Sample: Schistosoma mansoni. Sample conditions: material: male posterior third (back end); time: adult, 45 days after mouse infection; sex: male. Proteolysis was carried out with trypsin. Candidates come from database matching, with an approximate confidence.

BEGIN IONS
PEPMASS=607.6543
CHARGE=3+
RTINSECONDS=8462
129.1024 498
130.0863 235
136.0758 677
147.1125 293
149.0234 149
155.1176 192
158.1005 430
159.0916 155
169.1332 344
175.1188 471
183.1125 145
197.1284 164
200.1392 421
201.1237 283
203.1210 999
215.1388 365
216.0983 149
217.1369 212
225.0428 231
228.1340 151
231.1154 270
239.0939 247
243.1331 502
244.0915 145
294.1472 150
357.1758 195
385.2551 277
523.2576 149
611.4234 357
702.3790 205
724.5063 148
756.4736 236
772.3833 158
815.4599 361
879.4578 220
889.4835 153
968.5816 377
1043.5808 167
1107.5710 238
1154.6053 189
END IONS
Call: MVLELQDLLDKTQM[Oxidation]K (confidence 0.90)
Modified residues: oxidation on M14
Molecular formula: C78H137N19O26S2
Bond coverage: 6 of 14
Measured neutral mass: 1819.941 Da
Order not fixed by the main ion series: M1-V2, L3-Q6, D7-L8, L9-K11, T12-Q13
Labelled peaks:
- y1-H2O, 129.1024
- y1-NH3, 130.0863
- y1, 147.1125
- a2, 203.1210
- b2, 231.1154
- y2, 294.1472
- internal LQD, 357.1758
- y4, 523.2576
- y6-CH4SO, 702.3790
- y7-CH4SO, 815.4599
- y7, 879.4578
- y9, 1107.5710